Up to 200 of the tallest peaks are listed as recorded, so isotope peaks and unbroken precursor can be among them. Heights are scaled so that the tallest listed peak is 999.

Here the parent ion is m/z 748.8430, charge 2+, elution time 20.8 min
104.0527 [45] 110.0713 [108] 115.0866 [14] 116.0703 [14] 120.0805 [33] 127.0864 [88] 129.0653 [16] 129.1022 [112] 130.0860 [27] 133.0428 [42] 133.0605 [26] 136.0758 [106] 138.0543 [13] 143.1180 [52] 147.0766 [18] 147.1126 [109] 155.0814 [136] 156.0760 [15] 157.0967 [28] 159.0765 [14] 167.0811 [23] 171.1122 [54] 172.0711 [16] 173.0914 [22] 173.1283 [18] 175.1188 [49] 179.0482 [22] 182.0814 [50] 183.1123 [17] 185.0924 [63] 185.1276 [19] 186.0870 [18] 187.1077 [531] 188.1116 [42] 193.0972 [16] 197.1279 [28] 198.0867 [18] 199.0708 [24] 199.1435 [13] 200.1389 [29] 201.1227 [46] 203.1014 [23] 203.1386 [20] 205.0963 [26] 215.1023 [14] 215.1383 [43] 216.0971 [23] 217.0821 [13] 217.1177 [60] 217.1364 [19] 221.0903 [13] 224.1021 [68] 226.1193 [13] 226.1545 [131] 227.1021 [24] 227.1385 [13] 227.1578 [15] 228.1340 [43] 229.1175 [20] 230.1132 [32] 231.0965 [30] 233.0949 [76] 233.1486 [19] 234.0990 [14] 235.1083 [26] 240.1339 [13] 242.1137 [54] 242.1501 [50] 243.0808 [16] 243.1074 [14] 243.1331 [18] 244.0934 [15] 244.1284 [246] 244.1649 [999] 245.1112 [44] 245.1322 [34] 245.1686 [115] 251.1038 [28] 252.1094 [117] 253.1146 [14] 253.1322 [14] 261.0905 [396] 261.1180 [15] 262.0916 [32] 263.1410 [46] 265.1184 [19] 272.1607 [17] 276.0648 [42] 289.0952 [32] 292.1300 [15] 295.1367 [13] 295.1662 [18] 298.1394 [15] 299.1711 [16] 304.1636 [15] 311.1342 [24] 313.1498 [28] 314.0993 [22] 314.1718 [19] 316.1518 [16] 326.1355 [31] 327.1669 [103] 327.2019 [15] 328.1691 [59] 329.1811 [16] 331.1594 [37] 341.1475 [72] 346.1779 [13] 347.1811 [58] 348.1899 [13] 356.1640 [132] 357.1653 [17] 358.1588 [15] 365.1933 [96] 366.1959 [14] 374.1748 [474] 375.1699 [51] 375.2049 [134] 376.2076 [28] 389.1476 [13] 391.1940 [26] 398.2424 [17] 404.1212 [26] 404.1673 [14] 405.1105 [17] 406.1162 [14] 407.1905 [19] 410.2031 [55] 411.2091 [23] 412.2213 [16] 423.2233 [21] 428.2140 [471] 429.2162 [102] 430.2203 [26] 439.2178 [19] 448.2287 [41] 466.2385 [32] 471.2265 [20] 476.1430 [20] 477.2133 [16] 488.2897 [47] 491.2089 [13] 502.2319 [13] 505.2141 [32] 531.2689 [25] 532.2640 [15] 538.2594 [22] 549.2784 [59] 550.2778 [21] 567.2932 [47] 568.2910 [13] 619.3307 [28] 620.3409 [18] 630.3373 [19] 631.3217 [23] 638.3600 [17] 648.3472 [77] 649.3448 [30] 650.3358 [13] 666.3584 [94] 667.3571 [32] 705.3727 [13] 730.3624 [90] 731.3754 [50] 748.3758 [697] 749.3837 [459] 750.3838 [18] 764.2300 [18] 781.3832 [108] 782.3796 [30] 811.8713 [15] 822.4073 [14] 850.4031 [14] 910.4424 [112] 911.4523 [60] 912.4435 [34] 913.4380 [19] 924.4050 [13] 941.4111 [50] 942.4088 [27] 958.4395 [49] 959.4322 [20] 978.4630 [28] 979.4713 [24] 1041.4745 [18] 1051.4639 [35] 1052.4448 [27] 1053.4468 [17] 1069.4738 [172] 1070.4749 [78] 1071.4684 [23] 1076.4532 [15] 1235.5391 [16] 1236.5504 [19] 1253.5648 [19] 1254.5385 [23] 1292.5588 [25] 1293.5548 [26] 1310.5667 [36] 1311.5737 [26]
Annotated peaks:
- y2 +PA, 187.1077
- y3 +G, 244.1284
- y4 +S, 331.1594
- y5 +P, 428.2140
- b2 +HN, 252.1094
- b3 +I, 365.1933
- b4 +T, 466.2385
- b5 +T, 567.2932
- b6 +V, 666.3584
- b7 +D, 781.3832
- b7++, 391.1940
- b8 +C[Carbamidomethyl], 941.4111
- b9 +Q, 1069.4738
- b11 +PS, 1253.5648
- b12 +G, 1310.5667
- y3-H2O, 226.1193
- y4-H2O, 313.1498
- y5-H2O, 410.2031
- y6-H2O, 538.2594
- b3-H2O, 347.1811
- b4-H2O, 448.2287
- b5-H2O, 549.2784
- b6-H2O, 648.3472
- b9-H2O, 1051.4639
- b9-NH3, 1052.4448
- b11-H2O, 1235.5391
- b11-NH3, 1236.5504
- b12-H2O, 1292.5588
- b12-NH3, 1293.5548
- a6, 638.3600
- a9, 1041.4745
- internal PSG-H2O, 224.1021
- internal PSG, 242.1137
- internal TVD-H2O, 298.1394
- internal TVD, 316.1518
- internal NIT, 329.1811
- internal DC[Carbamidomethyl]Q, 404.1212
- immonium H, 110.0713
- immonium C(cam), 133.0428
- y2 M+1, 188.1116
- y3 M+1, 245.1322
- b2 M+1, 253.1146
- b3 M+1, 366.1959
- y5-H2O M+1, 411.2091
- y5 M+1, 429.2162
- y5 M+2, 430.2203
- b5-H2O M+1, 550.2778
- b6-H2O M+1, 649.3448
- b6 M+1, 667.3571
- b7 M+1, 782.3796
- b8 M+1, 942.4088
- b9-NH3 M+1, 1053.4468
- b9 M+1, 1070.4749
- b12 M+1, 1311.5737
Putative peptide: HNITTVDC[Carbamidomethyl]QPSGPA
Match probability: 0.99
Modified residues: carbamidomethylation on C8
Theoretical neutral mass: 1495.6725 Da
Precursor mass error: -0.7 ppm
Precursor neutral mass: 1495.671 Da
Residues the ladder does not order: H1-N2, P13-A14

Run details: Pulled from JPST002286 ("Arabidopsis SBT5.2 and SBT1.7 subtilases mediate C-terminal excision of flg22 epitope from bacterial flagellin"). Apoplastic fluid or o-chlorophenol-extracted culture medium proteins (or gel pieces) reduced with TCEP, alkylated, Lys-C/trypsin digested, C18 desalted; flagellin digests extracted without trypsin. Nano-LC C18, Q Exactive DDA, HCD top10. Sample conditions: organism: Arabidopsis thaliana; strain: Columbia; material: leaf apoplastic fluid; genotype: wild type; extract: Lys-C/trypsin digest. The proteins were cleaved with trypsin. For these measurements the instrument was Q Exactive and fragmentation was done by HCD.